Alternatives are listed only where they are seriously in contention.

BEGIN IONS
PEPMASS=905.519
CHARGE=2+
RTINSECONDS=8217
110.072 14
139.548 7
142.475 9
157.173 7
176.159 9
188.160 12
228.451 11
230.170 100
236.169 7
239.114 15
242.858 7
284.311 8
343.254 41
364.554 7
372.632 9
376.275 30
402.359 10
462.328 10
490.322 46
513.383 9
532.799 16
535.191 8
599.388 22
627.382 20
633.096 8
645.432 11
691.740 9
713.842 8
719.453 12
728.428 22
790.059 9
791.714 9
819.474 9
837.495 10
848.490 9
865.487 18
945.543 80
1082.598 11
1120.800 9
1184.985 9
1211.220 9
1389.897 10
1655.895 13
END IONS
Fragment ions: 110.072 (imm. H), 230.170 (intact tag), 239.114 (HT internal), 343.254 (b1), 376.275 (y1), 462.328 (a2), 490.322 (b2), 532.799 (y7-H2O++), 599.388 (a3), 627.382 (b3), 719.453 (y4), 728.428 (b4), 837.495 (a5), 848.490 (y5), 865.487 (b5), 945.543 (y6), 1082.598 (y7)
Interpretation: (tmt)-LFHTHPETLEK(tmt)
Assignment confidence: 0.99
Next best: none in contention
Modified residues: a TMT 6/10/11-plex tag on the N-terminus and a TMT 6/10/11-plex tag on K11
Elemental formula: C78[13C]8H134N18[15N]2O22
Matched intensity: 67%
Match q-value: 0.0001
Protein match: Myoglobin (MB, P02170)
Measured neutral mass: 1809.023 Da

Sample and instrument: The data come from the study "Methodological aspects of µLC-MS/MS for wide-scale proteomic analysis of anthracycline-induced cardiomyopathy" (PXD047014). Origin (species): Oryctolagus cuniculus. Sample conditions: strain: New Zealand White; material: left ventricular myocardium; tmt channels: daunorubicin-treated and saline control, 3 animals each. Digestion: trypsin. Fragment spectra were generated by HCD and measured on Q Exactive.